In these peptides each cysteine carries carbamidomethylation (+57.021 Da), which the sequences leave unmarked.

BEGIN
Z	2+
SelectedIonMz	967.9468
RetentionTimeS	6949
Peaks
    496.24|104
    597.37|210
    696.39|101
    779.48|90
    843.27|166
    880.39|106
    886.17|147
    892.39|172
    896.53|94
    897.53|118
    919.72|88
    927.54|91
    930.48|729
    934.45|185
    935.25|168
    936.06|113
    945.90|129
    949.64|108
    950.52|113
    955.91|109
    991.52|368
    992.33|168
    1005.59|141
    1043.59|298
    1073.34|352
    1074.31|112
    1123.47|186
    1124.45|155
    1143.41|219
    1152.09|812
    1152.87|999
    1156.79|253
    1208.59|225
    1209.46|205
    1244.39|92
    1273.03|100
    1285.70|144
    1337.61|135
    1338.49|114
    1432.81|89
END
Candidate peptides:
1. INDCFELLSM[Oxidation]VTYADK (very strong)
Modified residues: oxidation on M10; Formula: C84H131N19O29S2; Precursor error: -0.6 ppm; Species: Staphylococcus aureus; Residues the ladder does not order: I1-C4, Y13-K16
Peaks accounted for: y4 at 496.24 | y5 at 597.37 | y6 at 696.39 | b6 at 779.48 | y7 at 843.27 | b7 at 892.39 | y8 at 930.48 | b8 at 1005.59 | y9 at 1043.59 | y10 at 1156.79 | y11 at 1285.70 | y12 at 1432.81

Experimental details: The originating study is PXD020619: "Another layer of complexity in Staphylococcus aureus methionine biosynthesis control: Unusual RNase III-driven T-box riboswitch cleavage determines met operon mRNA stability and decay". Source species: Staphylococcus aureus subsp. aureus str. Newman. The sample: strain: Newman; material: cells; medium: chemically defined medium without methionine; treatment: methionine addition after methionine deprivation; dose: 10 mM methionine; time: 60 min after methionine addition; method: Orbitrap Elite, label-free. Protease: trypsin. The peptide ions were fragmented by CID. Low-resolution MS/MS; allow 0.5 m/z on fragment masses.